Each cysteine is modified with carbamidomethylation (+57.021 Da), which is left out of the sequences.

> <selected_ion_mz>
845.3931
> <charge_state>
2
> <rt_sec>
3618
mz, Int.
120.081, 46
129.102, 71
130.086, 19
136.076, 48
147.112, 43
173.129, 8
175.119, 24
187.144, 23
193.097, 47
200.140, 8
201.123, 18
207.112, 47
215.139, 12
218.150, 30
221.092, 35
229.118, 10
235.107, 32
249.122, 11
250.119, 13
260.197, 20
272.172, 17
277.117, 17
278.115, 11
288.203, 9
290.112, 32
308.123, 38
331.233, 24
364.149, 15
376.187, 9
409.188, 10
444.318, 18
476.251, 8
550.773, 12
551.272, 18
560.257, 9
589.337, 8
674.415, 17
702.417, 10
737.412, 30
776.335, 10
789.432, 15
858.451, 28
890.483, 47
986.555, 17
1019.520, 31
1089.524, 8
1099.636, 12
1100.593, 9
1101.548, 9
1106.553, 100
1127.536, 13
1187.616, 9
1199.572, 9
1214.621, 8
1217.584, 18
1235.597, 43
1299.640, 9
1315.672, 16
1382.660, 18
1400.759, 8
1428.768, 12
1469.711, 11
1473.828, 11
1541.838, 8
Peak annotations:
147.112  y(1) +K
218.150  y(2) +A
331.233  y(3) +I
444.318  y(4) +I
789.432  y(7) +DTE
890.483  y(8) +T
1019.520  y(9) +E
1106.553  y(10) +S
1235.597  y(11) +E
1382.660  y(12) +F
1469.711  y(13) +S
221.092  b(2) +GY
308.123  b(3) +S
129.102  y(1)-18
130.086  y(1)-17
200.140  y(2)-18
201.123  y(2)-17
1089.524  y(10)-17
1217.584  y(11)-18
290.112  b(3)-18
193.097  a(2)
207.112  int. SF-28
235.107  int. SF
249.122  int. FE-28
277.117  int. FE
364.149  int. SFE
120.081  imm. F
136.076  imm. Y
Assignment: GYSFESETDTEIIAK, very high, 99%
Elemental formula: C74H112N16O29; Monoisotopic mass: 1688.7781 Da; Precursor mass error: -3.8 ppm; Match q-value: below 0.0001; Protein: glutamine--fructose-6-phosphate transaminase (isomerizing) (100122547, A0A7M7IND0); Protein's organism: Nasonia vitripennis; Precursor neutral mass: 1688.772 Da
Probably mixed in: AFKELIKPVMNELR (2+), giving y(1) 175.119, y(2) 288.203, b(4) 476.251, b(5) 589.337, b(6) 702.417, y(7) 858.451, b(12) 1400.759

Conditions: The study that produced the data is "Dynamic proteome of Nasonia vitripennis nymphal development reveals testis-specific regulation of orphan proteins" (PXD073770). The sample comes from Nasonia vitripennis. The protease here was trypsin. The instrument used was Q Exactive HF.